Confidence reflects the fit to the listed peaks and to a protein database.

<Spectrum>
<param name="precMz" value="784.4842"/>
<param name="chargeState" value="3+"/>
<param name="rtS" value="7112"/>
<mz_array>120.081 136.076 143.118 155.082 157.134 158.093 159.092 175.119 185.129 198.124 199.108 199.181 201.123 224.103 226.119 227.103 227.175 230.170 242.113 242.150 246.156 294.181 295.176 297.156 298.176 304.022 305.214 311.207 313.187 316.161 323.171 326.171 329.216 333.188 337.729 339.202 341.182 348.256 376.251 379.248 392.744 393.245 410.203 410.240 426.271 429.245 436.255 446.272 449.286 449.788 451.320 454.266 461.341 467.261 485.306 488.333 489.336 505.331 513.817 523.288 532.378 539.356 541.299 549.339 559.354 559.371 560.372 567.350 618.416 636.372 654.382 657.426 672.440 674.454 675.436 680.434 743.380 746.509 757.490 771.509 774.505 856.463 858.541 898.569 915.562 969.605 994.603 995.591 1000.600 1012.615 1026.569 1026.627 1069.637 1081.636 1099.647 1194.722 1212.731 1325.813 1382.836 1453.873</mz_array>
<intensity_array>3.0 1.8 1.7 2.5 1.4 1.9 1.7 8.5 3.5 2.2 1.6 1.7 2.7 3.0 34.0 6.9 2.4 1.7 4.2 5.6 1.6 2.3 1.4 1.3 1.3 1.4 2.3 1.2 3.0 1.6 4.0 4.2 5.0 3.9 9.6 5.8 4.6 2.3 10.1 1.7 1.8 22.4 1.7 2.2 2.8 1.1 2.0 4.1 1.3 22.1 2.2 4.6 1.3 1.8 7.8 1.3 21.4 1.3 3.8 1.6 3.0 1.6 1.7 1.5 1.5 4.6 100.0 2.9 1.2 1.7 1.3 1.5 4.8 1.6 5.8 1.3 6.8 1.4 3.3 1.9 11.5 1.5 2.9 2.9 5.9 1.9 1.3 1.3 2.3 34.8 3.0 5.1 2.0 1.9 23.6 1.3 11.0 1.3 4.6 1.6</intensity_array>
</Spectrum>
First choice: (tmtpro)-ALAPQLAGLLSPGSVLLLSAR (99%)
Modifications: a TMTpro tag on the N-terminus
Calculated mass: 2350.4273 Da
Precursor error: +1.5 ppm
Cleavages seen: 19 of 20
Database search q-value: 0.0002
Protein match: Sepiapterin reductase (Spr, P18297)
Assignments: y1 (175.119), y2 (246.156), y3 (333.188), y4 (446.272), y5 (559.354), y6 (672.440), y7 (771.509), y8 (858.541), y9 (915.562), y10 (1012.615), y11 (1099.647), y12 (1212.731), y13 (1325.813), y14 (1382.836), y15 (1453.873), b1 (376.251), b2 (489.336), b3 (560.372), b4 (657.426), b6 (898.569), b7 (969.605), b8 (1026.627), y1-NH3 (158.093), y3-NH3 (316.161), y4-NH3 (429.245), y10-H2O (994.603), y10-NH3 (995.591), y11-H2O (1081.636), y12-H2O (1194.722), a1 (348.256), a2 (461.341), a3 (532.378), int. PG (155.082), int. LA-CO (157.134), int. LA (185.129), int. PQ-CO (198.124), int. LL-CO (199.181), int. LS (201.123), int. SPG-H2O (224.103), int. PQ (226.119), int. LL (227.175), int. SPG (242.113), int. QL (242.150), int. APQ (297.156), int. LSP (298.176), int. QLA (313.187), int. PQL (339.202), int. PGSV (341.182), int. LAPQ (410.240), int. PGSVL (454.266), int. PQLAG (467.261), int. PGSVLL (567.350), tag ion (305.214)

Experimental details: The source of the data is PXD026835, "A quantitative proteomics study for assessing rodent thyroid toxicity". The sample was prepared from Rattus norvegicus. Experimental condition: strain: Wistar (RjHan:WI), male; material: liver; fraction: 1. Peptides were produced with trypsin as the protease. Note that the data were acquired on Q Exactive HF with HCD fragmentation.